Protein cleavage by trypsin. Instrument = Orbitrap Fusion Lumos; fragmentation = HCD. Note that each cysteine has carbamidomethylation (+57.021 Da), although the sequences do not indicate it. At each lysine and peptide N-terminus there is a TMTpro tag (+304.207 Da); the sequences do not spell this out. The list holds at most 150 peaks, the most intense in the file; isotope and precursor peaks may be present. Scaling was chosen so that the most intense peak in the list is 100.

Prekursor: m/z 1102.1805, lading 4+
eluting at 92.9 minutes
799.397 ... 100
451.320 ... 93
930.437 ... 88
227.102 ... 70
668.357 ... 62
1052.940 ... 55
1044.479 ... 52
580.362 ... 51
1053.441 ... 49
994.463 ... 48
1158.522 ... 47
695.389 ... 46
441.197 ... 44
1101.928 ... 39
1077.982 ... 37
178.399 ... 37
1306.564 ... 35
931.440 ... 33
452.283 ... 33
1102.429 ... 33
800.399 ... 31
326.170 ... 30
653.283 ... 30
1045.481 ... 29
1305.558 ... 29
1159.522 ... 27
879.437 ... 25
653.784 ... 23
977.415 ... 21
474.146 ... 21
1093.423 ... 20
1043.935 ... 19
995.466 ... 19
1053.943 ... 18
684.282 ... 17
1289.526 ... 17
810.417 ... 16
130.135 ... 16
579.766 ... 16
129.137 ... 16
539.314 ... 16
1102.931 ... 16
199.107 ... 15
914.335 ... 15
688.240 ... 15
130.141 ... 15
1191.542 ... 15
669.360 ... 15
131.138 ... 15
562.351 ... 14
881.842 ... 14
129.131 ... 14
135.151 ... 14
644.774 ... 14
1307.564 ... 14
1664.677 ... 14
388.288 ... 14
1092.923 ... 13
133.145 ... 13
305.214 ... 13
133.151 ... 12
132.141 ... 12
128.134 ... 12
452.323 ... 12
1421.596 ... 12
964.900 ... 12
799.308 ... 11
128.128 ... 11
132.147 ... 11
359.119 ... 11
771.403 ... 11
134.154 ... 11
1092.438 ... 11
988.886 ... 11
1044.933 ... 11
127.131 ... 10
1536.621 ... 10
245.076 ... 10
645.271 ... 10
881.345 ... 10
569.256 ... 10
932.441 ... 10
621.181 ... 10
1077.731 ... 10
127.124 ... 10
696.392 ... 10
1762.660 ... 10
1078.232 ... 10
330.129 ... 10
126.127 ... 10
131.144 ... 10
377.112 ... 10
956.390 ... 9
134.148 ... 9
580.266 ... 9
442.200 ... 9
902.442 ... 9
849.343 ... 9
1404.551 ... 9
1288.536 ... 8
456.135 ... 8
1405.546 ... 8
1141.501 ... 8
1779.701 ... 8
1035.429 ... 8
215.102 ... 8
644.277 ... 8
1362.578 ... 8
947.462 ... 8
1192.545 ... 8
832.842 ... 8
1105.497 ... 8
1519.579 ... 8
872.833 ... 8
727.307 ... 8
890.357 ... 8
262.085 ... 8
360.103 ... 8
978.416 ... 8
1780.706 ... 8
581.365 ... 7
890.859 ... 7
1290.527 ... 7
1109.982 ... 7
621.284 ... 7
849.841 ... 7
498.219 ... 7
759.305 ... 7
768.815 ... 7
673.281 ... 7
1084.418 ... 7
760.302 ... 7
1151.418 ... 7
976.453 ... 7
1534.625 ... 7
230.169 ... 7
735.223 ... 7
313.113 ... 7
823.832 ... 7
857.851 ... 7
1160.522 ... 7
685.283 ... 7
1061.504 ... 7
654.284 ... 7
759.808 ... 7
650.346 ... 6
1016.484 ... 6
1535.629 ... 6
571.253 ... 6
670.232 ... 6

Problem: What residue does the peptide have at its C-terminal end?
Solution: Residue: lysine (K).

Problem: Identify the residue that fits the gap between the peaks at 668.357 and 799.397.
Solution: A gap of 131.040 fits methionine (M), residue mass 131.040.

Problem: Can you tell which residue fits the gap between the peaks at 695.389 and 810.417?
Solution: gap=115.028; residue=aspartate (D); residue mass=115.027

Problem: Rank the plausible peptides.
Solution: FSEMMNNM(ox)GGDEDVDLPEVDGADDDS(ph)QDS(ph)DDEK
Confidence: 99%
Runners-up: -

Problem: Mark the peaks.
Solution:
* 451.32 = y1
* 580.36 = y2
* 695.39 = y3
* 810.42 = y4
* 977.42 = y5
* 1092.44 = y6
* 452.28 = b1
* 539.31 = b2
* 668.36 = b3
* 799.40 = b4
* 930.44 = b5
* 1044.48 = b6
* 1158.52 = b7
* 1305.56 = b8
* 1362.58 = b9
* 1534.63 = b11
* 562.35 = y2-H2O
* 879.44 = y5-H3PO4
* 994.46 = y6-H3PO4
* 1289.53 = y8-H3PO4
* 1404.55 = y9-H3PO4
* 1519.58 = y10-H3PO4
* 1762.66 = y13-H3PO4
* 988.89 = y15-H3PO4^2+
* 650.35 = b3-H2O
* 1141.50 = b7-NH3
* 1288.54 = b8-NH3
* 771.40 = a4
* 902.44 = a5
* 1016.48 = a6
* 199.11 = internal PE-CO
* 215.10 = internal DV
* 227.10 = internal PE
* 245.08 = internal DE
* 262.09 = internal NM(ox)
* 326.17 = internal DLP
* 330.13 = internal DVD
* 359.12 = internal GGDE
* 360.10 = internal DED
* 377.11 = internal M(ox)GGD
* 441.20 = internal PEVD
* 498.22 = internal PEVDG
* 569.26 = internal PEVDGA
* 305.21 = tag ion
* 126.13 = reporter
* 127.12 = reporter
* 127.13 = reporter
* 128.13 = reporter
* 128.13 = reporter
* 129.13 = reporter
* 129.14 = reporter
* 130.14 = reporter
* 130.14 = reporter
* 131.14 = reporter
* 131.14 = reporter
* 132.14 = reporter
* 132.15 = reporter
* 133.15 = reporter
* 133.15 = reporter
* 134.15 = reporter
* 134.15 = reporter
* 135.15 = reporter
* 442.20 = internal PEVD isotope
* 452.32 = y1 isotope
* 581.37 = y2 isotope
* 669.36 = b3 isotope
* 696.39 = y3 isotope
* 800.40 = b4 isotope
* 931.44 = b5 isotope
* 932.44 = b5 2nd isotope
* 978.42 = y5 isotope
* 995.47 = y6-H3PO4 isotope
* 1045.48 = b6 isotope
* 1159.52 = b7 isotope
* 1160.52 = b7 2nd isotope
* 1290.53 = y8-H3PO4 isotope
* 1306.56 = b8 isotope
* 1307.56 = b8 2nd isotope
* 1405.55 = y9-H3PO4 isotope
* 1535.63 = b11 isotope
* 1536.62 = b11 2nd isotope

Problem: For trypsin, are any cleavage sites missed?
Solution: Count: 0.